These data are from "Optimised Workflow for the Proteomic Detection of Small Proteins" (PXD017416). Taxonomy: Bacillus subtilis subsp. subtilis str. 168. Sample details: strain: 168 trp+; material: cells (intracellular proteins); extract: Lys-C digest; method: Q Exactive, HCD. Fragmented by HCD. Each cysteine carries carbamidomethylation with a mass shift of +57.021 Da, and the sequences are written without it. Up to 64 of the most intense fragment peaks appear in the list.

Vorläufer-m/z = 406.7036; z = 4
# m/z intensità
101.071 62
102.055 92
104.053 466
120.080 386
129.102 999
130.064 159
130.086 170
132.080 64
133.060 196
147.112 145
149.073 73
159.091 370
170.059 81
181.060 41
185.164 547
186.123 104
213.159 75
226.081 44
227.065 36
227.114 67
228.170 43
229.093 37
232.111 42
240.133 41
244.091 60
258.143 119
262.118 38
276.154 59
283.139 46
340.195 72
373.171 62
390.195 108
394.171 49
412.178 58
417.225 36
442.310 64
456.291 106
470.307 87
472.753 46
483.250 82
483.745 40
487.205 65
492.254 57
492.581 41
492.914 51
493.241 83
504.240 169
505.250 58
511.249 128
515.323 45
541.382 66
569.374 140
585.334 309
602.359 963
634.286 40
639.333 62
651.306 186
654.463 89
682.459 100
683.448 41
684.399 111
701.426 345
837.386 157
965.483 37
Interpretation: MQN(deam)GKVKWFNNEK (favoured, 80%) / MQ(deam)NGKVKWFNNEK (outside chance, 15%)
Protein: Cold shock protein CspD (cspD, P51777)
Marked peaks (top candidate):
Q immonium 101.071
E immonium 102.055
M immonium 104.053
F immonium 120.080
y1-H2O+ 129.102
y1-NH3+ 130.086
y1+ 147.112
W immonium 159.091
a2+ 232.111
y2-H2O+ 258.143
y2+ 276.154
y3-NH3+ 373.171
y3+ 390.195
y10+++ 417.225
y7++ 483.250
y4+ 504.240
y5-NH3+ 634.286
y5+ 651.306
y6+ 837.386
y7+ 965.483